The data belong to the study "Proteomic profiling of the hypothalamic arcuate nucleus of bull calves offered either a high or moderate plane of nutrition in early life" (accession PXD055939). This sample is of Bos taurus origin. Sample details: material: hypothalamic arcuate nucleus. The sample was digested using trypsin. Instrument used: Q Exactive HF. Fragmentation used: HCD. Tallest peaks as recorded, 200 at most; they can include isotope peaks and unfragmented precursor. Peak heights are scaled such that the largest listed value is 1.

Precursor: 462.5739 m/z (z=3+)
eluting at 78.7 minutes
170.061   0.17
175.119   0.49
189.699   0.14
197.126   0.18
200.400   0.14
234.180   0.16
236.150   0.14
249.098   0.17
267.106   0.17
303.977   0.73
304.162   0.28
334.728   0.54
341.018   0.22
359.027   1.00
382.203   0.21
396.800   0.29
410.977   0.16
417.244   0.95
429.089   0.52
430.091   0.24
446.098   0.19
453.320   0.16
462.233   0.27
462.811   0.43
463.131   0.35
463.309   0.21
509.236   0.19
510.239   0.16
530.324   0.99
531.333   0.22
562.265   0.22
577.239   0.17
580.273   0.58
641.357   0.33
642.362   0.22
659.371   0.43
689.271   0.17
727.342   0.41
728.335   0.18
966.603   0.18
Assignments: y(1) 175.119; y(2) 304.162; y(3) 417.244; y(4) 530.324; y(5) 659.371; b(2) 267.106; b(4) 509.236; b(5) 580.273; b(6) 727.342; y(5)-H2O 641.357; b(2)-H2O 249.098; b(5)-H2O 562.265; y(5)-H2O 13C 642.362
Proposed peptide: EHLEAFELLER
Certainty: 99%
PTMs: none | Chemical formula: C62H96N16O20 | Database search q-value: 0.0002 | Protein match: Tyrosine 3-monooxygenase (TH, P17289) | Location: 244-254 | Precursor neutral mass: 1384.700 Da | Residues the ladder does not order: E1-H2, L3-E4